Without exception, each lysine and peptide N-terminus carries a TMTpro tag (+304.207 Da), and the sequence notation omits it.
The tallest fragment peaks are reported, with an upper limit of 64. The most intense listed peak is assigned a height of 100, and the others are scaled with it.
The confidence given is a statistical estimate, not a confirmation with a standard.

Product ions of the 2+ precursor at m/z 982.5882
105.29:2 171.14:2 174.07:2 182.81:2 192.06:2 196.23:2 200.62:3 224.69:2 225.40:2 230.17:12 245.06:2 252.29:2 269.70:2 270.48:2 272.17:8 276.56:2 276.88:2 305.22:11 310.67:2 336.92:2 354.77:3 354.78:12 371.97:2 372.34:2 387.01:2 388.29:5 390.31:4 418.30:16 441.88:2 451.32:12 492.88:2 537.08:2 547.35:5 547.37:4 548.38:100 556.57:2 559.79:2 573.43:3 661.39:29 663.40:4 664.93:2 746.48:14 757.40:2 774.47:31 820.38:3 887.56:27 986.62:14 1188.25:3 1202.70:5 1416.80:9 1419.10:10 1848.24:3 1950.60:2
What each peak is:
ion	m/z
cleaved tag	305.22
a(1)	390.31
b(1)	418.30
y(1)	451.32
b(2)	547.35
y(2)	548.38
b(3)	661.39
y(3)	663.40
a(4)	746.48
b(4)	774.47
b(5)	887.56
b(6)	986.62
b(8)	1202.70
b(10)	1416.80
Assignment: LENIIVTDVDPK, firm
Mods: only the fixed ones
Chemical formula: C76[13C]14H152N16[15N]4O27
Calculated mass: 1963.1487 Da
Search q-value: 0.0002
Protein: Intermembrane lipid transfer protein VPS13C (Vps13c, Q8BX70)
Residues: 1127-1138
Measured neutral mass: 1963.162 Da

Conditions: Species sampled: Mus musculus. Tissue fractions run on short SDS gels, in-gel trypsin digestion, 18-plex TMT labeling, pooling, basic pH reverse phase fractionation; nano C18 90 min gradient, Q Exactive HF data-dependent HCD MS/MS. Experimental condition: run type: fraction series; material: white adipose tissue; fraction: basic pH reverse phase fraction 34. Digestion: trypsin. Spectra were recorded on Q Exactive HF using HCD fragmentation.